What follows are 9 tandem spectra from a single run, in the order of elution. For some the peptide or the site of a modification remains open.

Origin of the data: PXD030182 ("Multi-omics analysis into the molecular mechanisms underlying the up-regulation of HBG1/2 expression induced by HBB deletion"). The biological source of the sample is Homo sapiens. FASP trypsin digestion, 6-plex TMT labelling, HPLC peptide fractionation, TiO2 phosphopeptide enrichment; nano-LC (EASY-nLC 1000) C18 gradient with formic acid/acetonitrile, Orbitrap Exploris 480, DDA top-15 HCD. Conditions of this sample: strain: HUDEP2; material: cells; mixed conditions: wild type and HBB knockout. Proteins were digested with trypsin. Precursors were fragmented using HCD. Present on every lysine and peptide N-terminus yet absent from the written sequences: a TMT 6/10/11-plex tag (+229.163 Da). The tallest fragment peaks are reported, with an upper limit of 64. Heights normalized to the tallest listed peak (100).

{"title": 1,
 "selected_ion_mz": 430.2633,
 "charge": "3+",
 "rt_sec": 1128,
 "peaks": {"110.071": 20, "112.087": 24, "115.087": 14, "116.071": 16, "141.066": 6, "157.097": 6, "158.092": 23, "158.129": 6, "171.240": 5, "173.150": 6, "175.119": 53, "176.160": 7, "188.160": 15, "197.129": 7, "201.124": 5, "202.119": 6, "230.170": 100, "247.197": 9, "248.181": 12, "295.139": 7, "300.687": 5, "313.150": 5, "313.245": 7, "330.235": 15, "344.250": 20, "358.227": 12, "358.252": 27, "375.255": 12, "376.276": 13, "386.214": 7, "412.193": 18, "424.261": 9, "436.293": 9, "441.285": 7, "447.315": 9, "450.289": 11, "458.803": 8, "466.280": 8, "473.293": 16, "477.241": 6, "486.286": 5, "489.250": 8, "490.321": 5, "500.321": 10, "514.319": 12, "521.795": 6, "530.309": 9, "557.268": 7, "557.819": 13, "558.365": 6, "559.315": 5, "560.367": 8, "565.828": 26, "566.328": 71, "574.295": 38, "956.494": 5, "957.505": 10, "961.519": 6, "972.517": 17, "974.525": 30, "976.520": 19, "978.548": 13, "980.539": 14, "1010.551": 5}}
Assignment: QKPSQSR
Match confidence: 95%
Monoisotopic mass: 1287.7665 Da | Species: Homo sapiens | Residues whose order the peaks leave open: none
Marked peaks:
- y1, 175.119
- y4, 477.241
- y5, 574.295
- y6++, 466.280
- b1, 358.227
- b4++, 450.289
- b5++, 514.319
- y1-NH3, 158.092
- y5-NH3, 557.268
- b4-H2O++, 441.285
- a1, 330.235
- precursor-H2O+++, 424.261
- internal PSQ-H2O, 295.139
- internal PSQ, 313.150
- R-NH3 immonium, 112.087
- cleaved tag, 230.170

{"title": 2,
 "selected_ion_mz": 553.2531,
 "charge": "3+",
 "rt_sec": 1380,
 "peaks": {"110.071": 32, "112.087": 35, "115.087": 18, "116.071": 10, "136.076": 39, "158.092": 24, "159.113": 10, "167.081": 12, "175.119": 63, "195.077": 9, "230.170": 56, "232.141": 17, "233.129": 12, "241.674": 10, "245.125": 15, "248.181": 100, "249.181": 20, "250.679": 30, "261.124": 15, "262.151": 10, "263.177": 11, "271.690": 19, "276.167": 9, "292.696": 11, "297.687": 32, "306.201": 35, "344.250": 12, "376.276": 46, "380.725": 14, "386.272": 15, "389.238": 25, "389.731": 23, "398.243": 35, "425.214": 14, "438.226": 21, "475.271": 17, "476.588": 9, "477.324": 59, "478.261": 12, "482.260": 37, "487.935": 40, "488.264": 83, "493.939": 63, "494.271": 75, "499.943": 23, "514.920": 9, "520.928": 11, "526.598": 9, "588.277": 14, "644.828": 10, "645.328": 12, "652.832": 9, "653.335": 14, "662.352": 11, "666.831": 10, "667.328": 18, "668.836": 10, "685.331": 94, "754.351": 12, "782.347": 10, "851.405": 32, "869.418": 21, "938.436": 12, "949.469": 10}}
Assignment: unknown

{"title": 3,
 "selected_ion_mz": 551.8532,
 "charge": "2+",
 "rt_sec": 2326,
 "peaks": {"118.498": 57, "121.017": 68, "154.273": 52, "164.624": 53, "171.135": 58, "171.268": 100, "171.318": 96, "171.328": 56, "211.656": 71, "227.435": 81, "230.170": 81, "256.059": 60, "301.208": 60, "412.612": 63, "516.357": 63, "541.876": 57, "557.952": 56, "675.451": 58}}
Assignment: no reliable match

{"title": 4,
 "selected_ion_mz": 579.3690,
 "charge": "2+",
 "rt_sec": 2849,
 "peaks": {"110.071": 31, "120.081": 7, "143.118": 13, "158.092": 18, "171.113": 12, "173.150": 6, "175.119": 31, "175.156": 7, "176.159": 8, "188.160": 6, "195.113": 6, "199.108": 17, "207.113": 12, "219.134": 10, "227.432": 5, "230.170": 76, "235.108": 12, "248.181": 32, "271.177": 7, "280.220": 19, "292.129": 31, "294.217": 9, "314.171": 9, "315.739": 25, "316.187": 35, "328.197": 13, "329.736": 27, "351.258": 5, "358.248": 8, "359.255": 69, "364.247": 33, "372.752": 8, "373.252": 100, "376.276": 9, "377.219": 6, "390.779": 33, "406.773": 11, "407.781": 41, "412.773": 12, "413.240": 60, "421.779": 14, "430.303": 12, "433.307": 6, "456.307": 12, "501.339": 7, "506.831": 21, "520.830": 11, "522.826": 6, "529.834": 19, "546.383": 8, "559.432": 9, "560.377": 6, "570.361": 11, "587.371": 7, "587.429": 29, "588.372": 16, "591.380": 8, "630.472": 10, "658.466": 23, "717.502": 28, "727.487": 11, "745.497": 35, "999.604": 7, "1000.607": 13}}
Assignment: KASPPTV
Match confidence: 85%
Monoisotopic mass: 1156.7222 Da | Species: Homo sapiens | Residues whose order the peaks leave open: none
Marked peaks:
- y2, 219.134
- y3, 316.187
- y4, 413.240
- b1, 587.429
- b2, 658.466
- b3, 745.497
- b4++, 421.779
- b6++, 520.830
- b3-H2O, 727.487
- b4-H2O++, 412.773
- a1, 559.432
- a2, 630.472
- a3, 717.502
- precursor-H2O++, 570.361
- cleaved tag, 230.170

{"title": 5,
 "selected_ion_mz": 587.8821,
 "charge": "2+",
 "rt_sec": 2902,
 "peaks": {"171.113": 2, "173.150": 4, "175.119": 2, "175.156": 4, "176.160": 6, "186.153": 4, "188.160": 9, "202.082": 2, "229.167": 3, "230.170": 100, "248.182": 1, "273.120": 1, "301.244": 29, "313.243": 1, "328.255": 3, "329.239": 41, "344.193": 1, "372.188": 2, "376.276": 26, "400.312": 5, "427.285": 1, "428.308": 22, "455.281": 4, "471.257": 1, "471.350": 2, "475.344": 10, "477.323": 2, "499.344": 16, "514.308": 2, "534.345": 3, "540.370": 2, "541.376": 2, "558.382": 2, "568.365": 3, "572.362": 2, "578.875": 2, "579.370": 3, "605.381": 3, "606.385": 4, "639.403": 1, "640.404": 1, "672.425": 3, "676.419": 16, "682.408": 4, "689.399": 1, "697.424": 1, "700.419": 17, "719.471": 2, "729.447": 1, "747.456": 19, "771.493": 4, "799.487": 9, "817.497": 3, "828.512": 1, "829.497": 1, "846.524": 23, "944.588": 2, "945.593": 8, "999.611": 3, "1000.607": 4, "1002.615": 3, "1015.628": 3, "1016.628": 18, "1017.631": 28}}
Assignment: VVASNVK
Match confidence: 75%
Marked peaks:
- y1, 376.276
- y2, 475.344
- y4, 676.419
- y5, 747.456
- y6, 846.524
- b1, 329.239
- b2, 428.308
- b3, 499.344
- b5, 700.419
- b6, 799.487
- y3-NH3, 572.362
- y5-H2O, 729.447
- y6-H2O, 828.512
- y6-NH3, 829.497
- b4-H2O, 568.365
- b5-H2O, 682.408
- a1, 301.244
- a2, 400.312
- a3, 471.350
- a5, 672.425
- a6, 771.493
- precursor-H2O++, 578.875
- precursor-NH3++, 579.370
- internal VA, 171.113
- internal SN, 202.082
- internal ASN, 273.120
- internal VASN, 372.188
- cleaved tag, 230.170

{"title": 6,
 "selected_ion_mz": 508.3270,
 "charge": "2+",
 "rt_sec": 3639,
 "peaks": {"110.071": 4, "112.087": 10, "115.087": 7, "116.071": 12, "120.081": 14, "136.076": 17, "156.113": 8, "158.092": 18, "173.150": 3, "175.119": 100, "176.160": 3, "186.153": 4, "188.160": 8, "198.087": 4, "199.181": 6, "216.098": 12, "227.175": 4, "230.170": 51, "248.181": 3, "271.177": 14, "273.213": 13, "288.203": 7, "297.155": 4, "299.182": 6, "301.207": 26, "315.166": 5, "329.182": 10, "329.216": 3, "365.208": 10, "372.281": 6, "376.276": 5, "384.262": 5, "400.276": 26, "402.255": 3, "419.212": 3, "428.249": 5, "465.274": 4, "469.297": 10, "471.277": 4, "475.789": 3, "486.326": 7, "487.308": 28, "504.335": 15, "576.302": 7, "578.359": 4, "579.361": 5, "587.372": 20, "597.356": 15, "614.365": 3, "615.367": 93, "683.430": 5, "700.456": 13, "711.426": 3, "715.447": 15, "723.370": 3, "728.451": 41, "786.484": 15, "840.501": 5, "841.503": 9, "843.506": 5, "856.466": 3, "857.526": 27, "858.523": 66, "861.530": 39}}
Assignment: AVSQLIR
Match confidence: 85%
Monoisotopic mass: 1014.6389 Da | Species: Homo sapiens | Residues whose order the peaks leave open: none
Marked peaks:
- y1, 175.119
- y2, 288.203
- y6, 715.447
- b1, 301.207
- b2, 400.276
- b3, 487.308
- b4, 615.367
- b5, 728.451
- y1-NH3, 158.092
- y2-NH3, 271.177
- y3-NH3, 384.262
- b3-H2O, 469.297
- b4-H2O, 597.356
- b5-NH3, 711.426
- a1, 273.213
- a2, 372.281
- a4, 587.372
- a5, 700.456
- internal SQ-H2O, 198.087
- internal LI-CO, 199.181
- internal SQ, 216.098
- internal LI, 227.175
- internal VSQ-H2O, 297.155
- internal VSQ, 315.166
- internal SQL, 329.182
- internal VSQL, 428.249
- R-NH3 immonium, 112.087
- cleaved tag, 230.170

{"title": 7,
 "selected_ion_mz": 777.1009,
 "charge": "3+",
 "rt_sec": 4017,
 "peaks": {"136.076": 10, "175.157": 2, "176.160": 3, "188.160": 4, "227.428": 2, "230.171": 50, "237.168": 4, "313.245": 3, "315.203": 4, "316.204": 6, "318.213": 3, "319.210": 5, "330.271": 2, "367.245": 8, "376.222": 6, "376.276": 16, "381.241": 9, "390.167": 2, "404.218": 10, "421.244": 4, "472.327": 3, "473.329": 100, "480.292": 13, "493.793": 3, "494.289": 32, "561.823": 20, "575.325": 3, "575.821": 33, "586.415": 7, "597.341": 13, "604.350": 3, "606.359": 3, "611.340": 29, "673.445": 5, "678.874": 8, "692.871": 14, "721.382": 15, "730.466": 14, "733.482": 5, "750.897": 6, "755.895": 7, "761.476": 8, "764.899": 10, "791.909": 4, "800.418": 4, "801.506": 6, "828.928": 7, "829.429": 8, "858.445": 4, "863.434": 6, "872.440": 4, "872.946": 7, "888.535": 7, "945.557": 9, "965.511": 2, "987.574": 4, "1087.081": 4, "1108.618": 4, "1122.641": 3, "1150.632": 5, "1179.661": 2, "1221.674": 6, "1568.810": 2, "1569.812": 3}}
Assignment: no reliable match

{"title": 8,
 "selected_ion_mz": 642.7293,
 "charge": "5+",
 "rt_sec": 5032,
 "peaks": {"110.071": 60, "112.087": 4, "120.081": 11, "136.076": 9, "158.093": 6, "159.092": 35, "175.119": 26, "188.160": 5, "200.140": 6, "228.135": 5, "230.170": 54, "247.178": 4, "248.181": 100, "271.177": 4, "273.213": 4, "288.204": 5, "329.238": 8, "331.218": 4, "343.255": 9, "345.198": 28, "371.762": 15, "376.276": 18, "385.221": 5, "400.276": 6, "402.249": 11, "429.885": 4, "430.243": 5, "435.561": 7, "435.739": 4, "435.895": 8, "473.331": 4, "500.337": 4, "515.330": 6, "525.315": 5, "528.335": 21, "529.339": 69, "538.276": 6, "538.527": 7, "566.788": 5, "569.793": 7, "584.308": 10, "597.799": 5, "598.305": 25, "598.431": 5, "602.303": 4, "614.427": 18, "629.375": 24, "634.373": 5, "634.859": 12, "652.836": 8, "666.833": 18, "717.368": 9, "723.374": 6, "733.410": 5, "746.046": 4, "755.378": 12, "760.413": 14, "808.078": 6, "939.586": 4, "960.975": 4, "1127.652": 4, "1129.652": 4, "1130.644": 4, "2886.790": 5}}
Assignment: unknown

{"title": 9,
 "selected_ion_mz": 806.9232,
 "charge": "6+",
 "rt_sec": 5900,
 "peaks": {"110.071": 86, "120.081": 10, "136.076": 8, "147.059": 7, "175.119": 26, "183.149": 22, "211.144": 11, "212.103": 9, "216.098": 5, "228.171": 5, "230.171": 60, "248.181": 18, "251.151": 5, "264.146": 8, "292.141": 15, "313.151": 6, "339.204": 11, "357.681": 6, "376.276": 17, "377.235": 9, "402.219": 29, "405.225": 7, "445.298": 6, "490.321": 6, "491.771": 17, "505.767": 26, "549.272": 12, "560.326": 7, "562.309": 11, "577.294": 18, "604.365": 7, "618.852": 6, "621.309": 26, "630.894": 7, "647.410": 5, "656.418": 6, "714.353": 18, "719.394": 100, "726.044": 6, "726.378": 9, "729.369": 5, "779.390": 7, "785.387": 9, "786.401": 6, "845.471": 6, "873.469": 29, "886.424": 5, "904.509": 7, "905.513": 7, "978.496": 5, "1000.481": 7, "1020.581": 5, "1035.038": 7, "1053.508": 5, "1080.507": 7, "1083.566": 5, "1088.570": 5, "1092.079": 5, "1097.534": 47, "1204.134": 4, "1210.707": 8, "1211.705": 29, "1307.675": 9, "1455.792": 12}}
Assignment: FLNDPGHLLWGDRPEAQLGSQADSKPLQPLPNTAHSISDR
Match confidence: 90%
Monoisotopic mass: 4835.5149 Da | Species: Homo sapiens | Residues whose order the peaks leave open: P5-G6, W10-Q17, L18-Q28, P29-L30, N32-T33, S36-D39
Marked peaks:
- y1, 175.119
- y5, 577.294
- y6, 714.353
- y6++, 357.681
- y7, 785.387
- y9, 1000.481
- y10, 1097.534
- y10++, 549.272
- y12, 1307.675
- b1, 377.235
- b2, 490.321
- b3, 604.365
- b4, 719.394
- b6, 873.469
- b7++, 505.767
- b8++, 562.309
- b9++, 618.852
- b17++, 1088.570
- b17+++, 726.044
- y10-NH3, 1080.507
- a6, 845.471
- internal PL-CO, 183.149
- internal PL, 211.144
- internal PN, 212.103
- internal SQ, 216.098
- internal HL, 251.151
- internal PGH, 292.141
- internal PNT, 313.151
- internal PLQ, 339.204
- internal PGHL, 405.225
- internal SK, 445.298
- internal DSK, 560.326
- H immonium, 110.071
- F immonium, 120.081
- cleaved tag, 230.171
- b17+++ 13C, 726.378